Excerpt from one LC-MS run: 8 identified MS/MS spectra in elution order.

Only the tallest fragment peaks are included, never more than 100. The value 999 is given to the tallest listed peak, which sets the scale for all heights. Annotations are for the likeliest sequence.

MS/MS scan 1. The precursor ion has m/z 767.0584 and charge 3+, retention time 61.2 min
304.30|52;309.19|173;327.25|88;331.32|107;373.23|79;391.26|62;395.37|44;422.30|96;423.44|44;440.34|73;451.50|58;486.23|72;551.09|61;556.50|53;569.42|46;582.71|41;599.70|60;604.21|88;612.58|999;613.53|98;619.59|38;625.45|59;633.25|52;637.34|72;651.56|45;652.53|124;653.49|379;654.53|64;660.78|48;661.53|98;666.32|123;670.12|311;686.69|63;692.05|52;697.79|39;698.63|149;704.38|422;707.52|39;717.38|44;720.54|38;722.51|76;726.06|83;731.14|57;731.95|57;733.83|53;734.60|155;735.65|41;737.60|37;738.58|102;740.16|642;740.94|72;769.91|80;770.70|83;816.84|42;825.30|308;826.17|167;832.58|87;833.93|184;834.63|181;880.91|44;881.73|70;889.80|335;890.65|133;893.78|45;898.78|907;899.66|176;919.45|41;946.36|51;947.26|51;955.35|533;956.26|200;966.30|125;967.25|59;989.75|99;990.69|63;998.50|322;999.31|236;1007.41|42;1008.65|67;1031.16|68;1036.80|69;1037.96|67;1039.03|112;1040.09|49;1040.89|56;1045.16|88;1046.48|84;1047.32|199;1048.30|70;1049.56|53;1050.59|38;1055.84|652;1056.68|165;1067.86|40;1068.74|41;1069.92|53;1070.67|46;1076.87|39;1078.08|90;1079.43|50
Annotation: {"y2 +RR": 331.32, "y7^2": 612.58, "y8^2 +D": 670.12, "y9^2 +E": 734.60, "y10^2 +A": 769.91, "y11^2 +Q": 833.93, "y12^2 +E": 898.78, "y13^2 +L": 955.35, "y14^2 +S": 998.50, "y14^3": 666.32, "y15^2 +N": 1055.84, "y15^3": 704.38, "b3 +(ac)-M(ox)NS": 391.26, "b5 +LE": 633.25, "y14-H2O^2": 989.75}
Top hit: (ac)-M(ox)NSLEQAEDLK(itraq8)AFERR [99%]
Intensity explained: 39%; Neutral mass: 2298.153 Da; Residues whose order the peaks leave open: L10-E14

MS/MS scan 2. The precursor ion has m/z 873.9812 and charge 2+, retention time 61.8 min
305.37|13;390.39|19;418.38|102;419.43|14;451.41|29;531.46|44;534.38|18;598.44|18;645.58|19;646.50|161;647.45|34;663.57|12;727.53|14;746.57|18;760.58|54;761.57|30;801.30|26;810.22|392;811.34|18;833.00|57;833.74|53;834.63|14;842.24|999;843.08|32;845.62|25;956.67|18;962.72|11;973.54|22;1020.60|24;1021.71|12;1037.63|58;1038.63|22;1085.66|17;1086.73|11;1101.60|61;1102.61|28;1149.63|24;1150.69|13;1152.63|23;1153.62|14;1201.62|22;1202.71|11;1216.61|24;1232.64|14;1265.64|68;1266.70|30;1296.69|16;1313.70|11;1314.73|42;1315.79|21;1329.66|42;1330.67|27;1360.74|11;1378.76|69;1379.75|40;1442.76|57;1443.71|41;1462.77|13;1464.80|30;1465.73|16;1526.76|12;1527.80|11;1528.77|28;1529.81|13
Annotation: {"y1 +K(itraq8)": 451.41, "y2 +M(ox)": 598.44, "y6": 1101.60, "y7 +D": 1216.61, "y8 +L": 1329.66, "b1 +(itraq8)-I": 418.38, "b2 +L": 531.46, "b3 +D": 646.50, "b4 +N": 760.58, "b6 +LM(ox)": 1020.60, "b7 +E": 1149.63, "b8 +M(ox)": 1296.69, "a5": 845.62, "b1+i": 419.43, "b3+i": 647.45, "b4+i": 761.57, "b6+i": 1021.71, "y6+i": 1102.61, "b7+i": 1150.69, "y8+i": 1330.67}
Top hit: (itraq8)-ILDNLM(ox)EM(ox)K(itraq8) [90%]
Intensity explained: 24%; Neutral mass: 1745.948 Da; Residues whose order the peaks leave open: L5-M6

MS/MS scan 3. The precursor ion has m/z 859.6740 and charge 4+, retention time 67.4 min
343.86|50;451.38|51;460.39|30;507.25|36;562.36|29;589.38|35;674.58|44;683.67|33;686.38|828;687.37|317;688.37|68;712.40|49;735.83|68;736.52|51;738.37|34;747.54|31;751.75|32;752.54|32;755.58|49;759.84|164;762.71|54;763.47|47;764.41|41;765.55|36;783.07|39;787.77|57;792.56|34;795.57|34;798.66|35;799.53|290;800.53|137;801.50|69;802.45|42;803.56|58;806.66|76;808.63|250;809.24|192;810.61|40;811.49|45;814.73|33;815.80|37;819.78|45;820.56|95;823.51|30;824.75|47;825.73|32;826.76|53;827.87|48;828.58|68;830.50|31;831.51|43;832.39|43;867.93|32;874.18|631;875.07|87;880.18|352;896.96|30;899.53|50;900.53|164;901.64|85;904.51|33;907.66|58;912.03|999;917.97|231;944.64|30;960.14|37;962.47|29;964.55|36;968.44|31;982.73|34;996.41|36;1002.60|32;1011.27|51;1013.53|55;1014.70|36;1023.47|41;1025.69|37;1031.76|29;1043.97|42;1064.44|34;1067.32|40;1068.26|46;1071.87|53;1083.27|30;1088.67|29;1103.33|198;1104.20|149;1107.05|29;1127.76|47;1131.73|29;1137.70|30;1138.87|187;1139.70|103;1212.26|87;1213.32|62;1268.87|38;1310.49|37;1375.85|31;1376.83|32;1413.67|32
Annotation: {"y4": 460.39, "y5 +E": 589.38, "y6 +P": 686.38, "y7 +L": 799.53, "y8 +T": 900.53, "b17^2": 1103.33, "b18^2 +A": 1138.87, "b18^3": 759.84, "b21^3 +M(ox)LT": 880.18, "y21^3 or b19^3": 808.63, "b19^2 or y21^2": 1212.26, "y6+i": 687.37, "y7+i": 800.53, "y8+i": 901.64}
Top hit: (itraq8)-HAIGSNEYGEM(ox)EPERLAAM(ox)LTLPEDVAR [99%]
Intensity explained: 35%; Neutral mass: 3434.667 Da; Residues whose order the peaks leave open: H1-A17, M19-L20, D25-R28

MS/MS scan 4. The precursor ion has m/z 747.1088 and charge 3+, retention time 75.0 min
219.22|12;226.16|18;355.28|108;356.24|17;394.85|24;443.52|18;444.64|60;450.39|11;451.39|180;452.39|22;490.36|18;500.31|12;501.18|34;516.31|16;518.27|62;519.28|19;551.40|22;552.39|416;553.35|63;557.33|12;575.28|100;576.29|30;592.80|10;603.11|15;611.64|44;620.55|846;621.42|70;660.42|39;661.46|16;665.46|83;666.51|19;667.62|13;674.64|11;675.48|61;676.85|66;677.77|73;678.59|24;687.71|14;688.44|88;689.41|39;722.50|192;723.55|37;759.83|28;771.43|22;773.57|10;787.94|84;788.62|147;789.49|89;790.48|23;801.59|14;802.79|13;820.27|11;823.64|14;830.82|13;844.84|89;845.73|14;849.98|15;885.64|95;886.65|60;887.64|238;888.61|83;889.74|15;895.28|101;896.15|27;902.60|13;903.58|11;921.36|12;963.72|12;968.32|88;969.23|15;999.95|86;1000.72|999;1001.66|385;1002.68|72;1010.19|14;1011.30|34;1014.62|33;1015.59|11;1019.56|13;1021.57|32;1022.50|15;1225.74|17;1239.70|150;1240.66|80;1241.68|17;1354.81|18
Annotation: {"y1 +K(itraq8)": 451.39, "y2 +T": 552.39, "y3 +I": 665.46, "y4 +G": 722.50, "y5 +Y": 885.64, "y6 +E": 1014.62, "y8 +PQ": 1239.70, "y8^2": 620.55, "y9^2 +I": 676.85, "b4": 675.48, "b5 +I": 788.62, "b5^2": 394.85, "b6 +V": 887.64, "b7 +I": 1000.72, "b7^2": 501.18, "b10 +PQE": 1354.81, "b12^2 +YG": 787.94, "b13^2 +I": 844.84, "b14^2 +T": 895.28, "y1+i": 452.39, "y2+i": 553.35, "y3+i": 666.51, "y4+i": 723.55, "b5+i": 789.49, "y5+i": 886.65, "b6+i": 888.61, "b7+i": 1001.66, "y6+i": 1015.59, "y8+i": 1240.66}
Top hit: (itraq8)-ALADIVIPQEYGITK(itraq8) [99%]
Intensity explained: 74%; Neutral mass: 2238.305 Da; Residues whose order the peaks leave open: A1-D4, P8-Q9

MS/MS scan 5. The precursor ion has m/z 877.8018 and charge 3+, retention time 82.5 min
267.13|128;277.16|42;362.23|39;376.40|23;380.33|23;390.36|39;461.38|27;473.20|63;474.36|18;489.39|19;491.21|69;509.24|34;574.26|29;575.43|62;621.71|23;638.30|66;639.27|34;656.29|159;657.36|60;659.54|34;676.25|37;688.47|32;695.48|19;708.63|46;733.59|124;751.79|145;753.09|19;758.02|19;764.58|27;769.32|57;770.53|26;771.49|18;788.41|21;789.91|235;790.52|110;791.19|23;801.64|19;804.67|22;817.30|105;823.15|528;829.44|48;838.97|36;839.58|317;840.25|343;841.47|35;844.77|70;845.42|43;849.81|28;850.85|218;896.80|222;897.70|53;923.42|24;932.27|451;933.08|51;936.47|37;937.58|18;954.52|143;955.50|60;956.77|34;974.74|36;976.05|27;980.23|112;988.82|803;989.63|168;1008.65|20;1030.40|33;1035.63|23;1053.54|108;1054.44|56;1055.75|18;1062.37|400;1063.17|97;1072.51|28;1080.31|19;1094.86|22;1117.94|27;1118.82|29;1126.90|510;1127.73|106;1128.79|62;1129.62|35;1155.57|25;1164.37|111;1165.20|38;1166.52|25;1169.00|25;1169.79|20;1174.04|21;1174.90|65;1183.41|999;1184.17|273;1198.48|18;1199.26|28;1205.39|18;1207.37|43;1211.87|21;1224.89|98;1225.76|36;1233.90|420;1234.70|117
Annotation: {"y2 +TM(ox)": 267.13, "y3 +L": 380.33, "y4 +E": 509.24, "y5 +M(ox)": 656.29, "y6 +I": 769.32, "y8 +NA": 954.52, "y9 +V": 1053.54, "y10 +I": 1166.52, "b2 +(itraq8)-AL": 489.39, "b4 +K(itraq8)N": 1035.63, "b8^2": 733.59, "b10^2 +IV": 839.58, "b11^2 +N": 896.80, "b12^2 +A": 932.27, "b13^2 +I": 988.82, "b14^2 +M(ox)": 1062.37, "b15^2 +E": 1126.90, "b16^2 +L": 1183.41, "b17^2 +T": 1233.90, "y3-H2O": 362.23, "y4-H2O": 491.21, "y5-H2O": 638.30, "y8-H2O": 936.47, "b17-H2O^2": 1224.89, "b9^2 or y14-H2O^2": 789.91, "y5-H2O+i": 639.27, "y5+i": 657.36, "y8-H2O+i": 937.58, "y8+i": 955.50, "y9+i": 1054.44}
Top hit: (itraq8)-ALK(itraq8)NNSNDIVNAIM(ox)ELTM(ox) [99%]
Intensity explained: 57%; Neutral mass: 2630.384 Da; Residues whose order the peaks leave open: A1-L2, K3-N4, N5-D8

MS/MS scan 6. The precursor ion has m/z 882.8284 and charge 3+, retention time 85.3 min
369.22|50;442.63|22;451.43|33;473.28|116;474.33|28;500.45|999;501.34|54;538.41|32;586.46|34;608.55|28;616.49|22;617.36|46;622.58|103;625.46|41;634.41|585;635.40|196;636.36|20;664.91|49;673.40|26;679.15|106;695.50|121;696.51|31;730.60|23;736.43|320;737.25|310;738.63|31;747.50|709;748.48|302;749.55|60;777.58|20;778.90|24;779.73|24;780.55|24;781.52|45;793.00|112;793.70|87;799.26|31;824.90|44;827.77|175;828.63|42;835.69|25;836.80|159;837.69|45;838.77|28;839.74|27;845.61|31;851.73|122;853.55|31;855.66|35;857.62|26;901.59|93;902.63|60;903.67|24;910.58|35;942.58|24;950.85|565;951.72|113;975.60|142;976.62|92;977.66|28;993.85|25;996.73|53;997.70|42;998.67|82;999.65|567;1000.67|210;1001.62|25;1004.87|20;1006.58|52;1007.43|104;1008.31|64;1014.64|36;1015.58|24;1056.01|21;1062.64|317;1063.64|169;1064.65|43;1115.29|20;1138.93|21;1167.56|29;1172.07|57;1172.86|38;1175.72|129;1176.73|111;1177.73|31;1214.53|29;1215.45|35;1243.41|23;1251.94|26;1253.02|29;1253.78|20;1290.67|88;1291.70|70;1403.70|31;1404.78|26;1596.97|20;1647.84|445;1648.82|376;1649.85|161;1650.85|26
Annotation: {"y5": 634.41, "y6 +I": 747.50, "y8 +LD": 975.60, "y9 +S": 1062.64, "y10 +L": 1175.72, "y11 +D": 1290.67, "y14 +PFL": 1647.84, "b3 +(itraq8)-K(itraq8)FD": 999.65, "b3^2": 500.45, "b5^2 +PF": 622.58, "b6^2 +L": 679.15, "b7^2 +D": 736.43, "b8^2 +L": 793.00, "b9^2 +S": 836.80, "b11^2 +LD": 950.85, "b12^2 +I": 1007.43, "y5-NH3": 617.36, "b9-H2O^2": 827.77, "y5+i": 635.40, "y6+i": 748.48, "y8+i": 976.62, "b3+i": 1000.67, "y9+i": 1063.64, "y10+i": 1176.73, "y11+i": 1291.70, "y14+i": 1648.82}
Top hit: (itraq8)-K(itraq8)FDPFLDLSLDIPSQFR [99%]
Intensity explained: 68%; Neutral mass: 2645.463 Da; Residues whose order the peaks leave open: K1-D3, P4-F5, L10-D11, P13-R17

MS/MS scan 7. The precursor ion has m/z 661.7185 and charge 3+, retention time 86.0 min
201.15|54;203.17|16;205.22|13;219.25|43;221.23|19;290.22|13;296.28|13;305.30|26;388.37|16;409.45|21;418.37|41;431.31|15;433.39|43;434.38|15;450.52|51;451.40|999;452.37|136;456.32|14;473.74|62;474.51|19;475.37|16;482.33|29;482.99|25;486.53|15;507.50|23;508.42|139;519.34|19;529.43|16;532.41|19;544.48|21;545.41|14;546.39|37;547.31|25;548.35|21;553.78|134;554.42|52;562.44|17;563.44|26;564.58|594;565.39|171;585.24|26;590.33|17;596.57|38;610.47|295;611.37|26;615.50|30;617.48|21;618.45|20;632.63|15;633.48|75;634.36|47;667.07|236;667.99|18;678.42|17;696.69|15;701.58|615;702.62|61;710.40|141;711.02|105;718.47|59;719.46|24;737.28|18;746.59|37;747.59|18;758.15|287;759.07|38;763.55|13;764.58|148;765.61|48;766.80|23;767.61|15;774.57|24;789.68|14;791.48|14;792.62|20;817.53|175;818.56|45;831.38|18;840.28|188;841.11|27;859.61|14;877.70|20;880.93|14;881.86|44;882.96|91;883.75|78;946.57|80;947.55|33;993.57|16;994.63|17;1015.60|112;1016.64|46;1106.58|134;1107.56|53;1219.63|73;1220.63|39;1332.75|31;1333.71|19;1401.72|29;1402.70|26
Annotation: {"y1 +K(itraq8)": 451.40, "y2 +L": 564.58, "y4 +LS": 764.58, "y5 +L": 877.70, "b1 +(itraq8)-I": 418.37, "b4 +NDA": 718.47, "b5 +V": 817.53, "b6 +E": 946.57, "b6^2": 473.74, "b7 +C(cam)": 1106.58, "b7^2": 553.78, "b8 +L": 1219.63, "b8^2": 610.47, "b9 +L": 1332.75, "b9^2": 667.07, "b10^2 +S": 710.40, "y1-H2O": 433.39, "y4-H2O": 746.59, "b10-H2O^2": 701.58, "b11-H2O^2": 758.15, "y1-H2O+i": 434.38, "y1+i": 452.37, "y2+i": 565.39, "b4+i": 719.46, "y4-H2O+i": 747.59, "y4+i": 765.61, "b5+i": 818.56, "b6+i": 947.55, "b7+i": 1107.56, "b8+i": 1220.63, "b9+i": 1333.71}
Top hit: (itraq8)-INDAVEC(cam)LLSLK(itraq8) [99%]
Intensity explained: 68%; Neutral mass: 1982.134 Da; Residues whose order the peaks leave open: N2-A4

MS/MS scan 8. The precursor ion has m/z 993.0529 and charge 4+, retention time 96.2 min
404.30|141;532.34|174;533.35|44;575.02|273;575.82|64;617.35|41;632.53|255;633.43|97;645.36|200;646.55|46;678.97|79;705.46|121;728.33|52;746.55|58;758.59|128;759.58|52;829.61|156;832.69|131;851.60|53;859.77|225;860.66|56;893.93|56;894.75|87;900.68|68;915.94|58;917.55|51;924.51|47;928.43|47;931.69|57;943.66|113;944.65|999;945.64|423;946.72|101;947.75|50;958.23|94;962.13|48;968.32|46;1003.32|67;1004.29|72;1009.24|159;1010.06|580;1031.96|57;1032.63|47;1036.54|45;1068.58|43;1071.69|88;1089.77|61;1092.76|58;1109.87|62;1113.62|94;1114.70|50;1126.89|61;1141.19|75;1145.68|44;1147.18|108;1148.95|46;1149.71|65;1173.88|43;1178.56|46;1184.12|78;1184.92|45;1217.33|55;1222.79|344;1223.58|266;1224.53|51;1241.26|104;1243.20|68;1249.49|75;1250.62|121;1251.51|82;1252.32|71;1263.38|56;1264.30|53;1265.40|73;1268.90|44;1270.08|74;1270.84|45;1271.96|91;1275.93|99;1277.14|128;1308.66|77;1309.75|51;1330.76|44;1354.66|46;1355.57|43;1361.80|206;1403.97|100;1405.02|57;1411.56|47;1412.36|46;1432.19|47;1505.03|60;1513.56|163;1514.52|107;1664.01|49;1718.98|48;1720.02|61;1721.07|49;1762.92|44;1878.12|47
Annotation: {"y10^2": 575.02, "y11^2 +D": 632.53, "y13^2 +LD": 746.55, "y15^2 +LL": 859.77, "y19^3": 832.69, "y20^2 +G": 1277.14, "y25^2": 1513.56, "y25^3": 1009.24, "b1 +(itraq8)-V": 404.30, "b2 +Q": 532.34, "b4 +LL": 758.59, "b5 +A": 829.61, "b6 +D": 944.65, "b16^2": 1126.89, "b28^2": 1762.92, "y12-NH3": 1361.80, "b3 or y17^3": 645.36, "b2+i": 533.35, "b4+i": 759.58, "b6+i": 945.64}
Top hit: (itraq8)-VQLLADPTGAFGK(itraq8)ETDLLLDDSLVSLFGNRR [99%]
Intensity explained: 39%; Neutral mass: 3968.182 Da; Residues whose order the peaks leave open: P7-F11, K13-D16, L19-D20, S22-G28, N29-R31

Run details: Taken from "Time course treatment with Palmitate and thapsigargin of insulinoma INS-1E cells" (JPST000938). The origin of the sample is Rattus rattus. Recorded for this sample: material: INS-1E insulinoma cells; strain: INS-1E. Cleavage enzyme: trypsin. Which instrument and fragmentation? LTQ Orbitrap Velos and CID. Fragment m/z values are accurate only to about 0.5.